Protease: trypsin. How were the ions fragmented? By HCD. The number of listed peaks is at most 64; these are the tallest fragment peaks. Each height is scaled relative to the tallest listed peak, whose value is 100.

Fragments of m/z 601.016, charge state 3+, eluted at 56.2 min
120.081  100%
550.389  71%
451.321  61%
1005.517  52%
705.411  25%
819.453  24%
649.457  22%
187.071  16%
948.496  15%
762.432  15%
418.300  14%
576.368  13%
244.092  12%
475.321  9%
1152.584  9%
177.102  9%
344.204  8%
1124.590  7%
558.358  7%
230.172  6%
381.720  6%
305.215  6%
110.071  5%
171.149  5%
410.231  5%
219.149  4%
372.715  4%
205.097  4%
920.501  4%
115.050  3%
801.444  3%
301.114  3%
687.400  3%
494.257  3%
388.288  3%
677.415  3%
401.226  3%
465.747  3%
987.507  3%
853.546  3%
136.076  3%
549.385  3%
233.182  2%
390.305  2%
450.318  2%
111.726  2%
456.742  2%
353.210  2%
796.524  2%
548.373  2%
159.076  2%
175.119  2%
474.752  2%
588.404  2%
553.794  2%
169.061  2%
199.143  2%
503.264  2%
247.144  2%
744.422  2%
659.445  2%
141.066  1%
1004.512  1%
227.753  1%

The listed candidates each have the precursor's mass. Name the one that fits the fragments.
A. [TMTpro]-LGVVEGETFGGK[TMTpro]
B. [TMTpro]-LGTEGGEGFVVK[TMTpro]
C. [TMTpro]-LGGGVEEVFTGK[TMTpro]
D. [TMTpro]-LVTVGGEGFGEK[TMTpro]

Answer B: [TMTpro]-LGTEGGEGFVVK[TMTpro]. Counting the matched b and y ions gives 3 for A, 14 for B, 3 for C and 2 for D.

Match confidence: confident
Peak annotations:
115.050 internal GG
120.081 F immonium
141.066 internal GT-H2O
159.076 internal GT
169.061 internal EG-H2O
171.149 internal VV-CO
177.102 internal GF-CO
187.071 internal EG
199.143 internal VV
205.097 internal GF
219.149 internal FV-CO
244.092 internal EGG
247.144 internal FV
301.114 internal GGEG
305.215 intact tag
390.305 a1
418.300 b1
451.321 y1
475.321 b2
548.373 a3
550.389 y2
558.358 b3-H2O
576.368 b3
649.457 y3
677.415 a4
687.400 b4-H2O
705.411 b4
744.422 b5-H2O
762.432 b5
796.524 y4
801.444 b6-H2O
819.453 b6
853.546 y5
920.501 a7
948.496 b7
987.507 b8-H2O
1005.517 b8
1124.590 a9
1152.584 b9